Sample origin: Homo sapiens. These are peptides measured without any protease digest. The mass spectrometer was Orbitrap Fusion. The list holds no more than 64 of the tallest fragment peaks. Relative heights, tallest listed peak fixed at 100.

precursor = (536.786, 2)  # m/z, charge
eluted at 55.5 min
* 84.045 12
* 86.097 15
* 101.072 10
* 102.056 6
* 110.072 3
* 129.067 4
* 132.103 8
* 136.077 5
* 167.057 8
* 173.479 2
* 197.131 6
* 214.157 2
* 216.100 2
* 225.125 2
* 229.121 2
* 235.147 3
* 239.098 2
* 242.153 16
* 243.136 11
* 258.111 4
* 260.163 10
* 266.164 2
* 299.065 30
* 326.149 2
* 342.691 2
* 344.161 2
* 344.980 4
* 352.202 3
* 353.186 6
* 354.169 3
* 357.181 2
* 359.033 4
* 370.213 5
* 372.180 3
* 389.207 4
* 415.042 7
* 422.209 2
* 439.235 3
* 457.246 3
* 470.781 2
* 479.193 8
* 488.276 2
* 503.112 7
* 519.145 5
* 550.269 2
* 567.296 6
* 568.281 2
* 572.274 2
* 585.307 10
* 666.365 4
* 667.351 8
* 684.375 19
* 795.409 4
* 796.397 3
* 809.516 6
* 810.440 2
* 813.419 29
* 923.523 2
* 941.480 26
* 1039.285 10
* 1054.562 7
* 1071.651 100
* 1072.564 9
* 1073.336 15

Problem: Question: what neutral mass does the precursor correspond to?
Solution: 1071.557 Da, obtained as 2 × (m/z − 1.00728).

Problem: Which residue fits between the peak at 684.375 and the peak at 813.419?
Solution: The match is glutamate (E): gap 129.044, residue mass 129.043.

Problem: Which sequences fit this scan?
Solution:
  QLQSQVEQL | 0.99

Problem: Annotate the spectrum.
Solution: [(84.045, "imm E-H2O"), (86.097, "imm L/I"), (101.072, "a(1)"), (102.056, "imm E"), (132.103, "y(1)"), (214.157, "a(2)"), (216.100, "QS internal"), (225.125, "b(2)-NH3"), (229.121, "VE internal"), (242.153, "b(2)"), (243.136, "y(2)-NH3"), (258.111, "EQ internal"), (260.163, "y(2)"), (326.149, "QSQ-H2O internal"), (344.161, "QSQ internal"), (352.202, "b(3)-H2O"), (353.186, "b(3)-NH3"), (357.181, "QVE internal"), (370.213, "b(3)"), (372.180, "y(3)-NH3"), (389.207, "y(3)"), (439.235, "b(4)-H2O"), (457.246, "b(4)"), (488.276, "y(4)"), (567.296, "b(5)-H2O"), (568.281, "b(5)-NH3"), (585.307, "b(5)"), (666.365, "b(6)-H2O"), (667.351, "b(6)-NH3"), (684.375, "b(6)"), (795.409, "b(7)-H2O"), (796.397, "b(7)-NH3"), (813.419, "b(7)"), (941.480, "b(8)")]

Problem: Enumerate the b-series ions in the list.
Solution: b2, b3, b4, b5, b6, b7 and b8.

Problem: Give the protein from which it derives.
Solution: Transcription factor MafA (MAFA, Q8NHW3), residues 288 to 296.

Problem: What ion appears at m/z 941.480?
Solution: Identity of m/z 941.480: b(8) - the first 8 residues (QLQSQVEQ), charge 1+.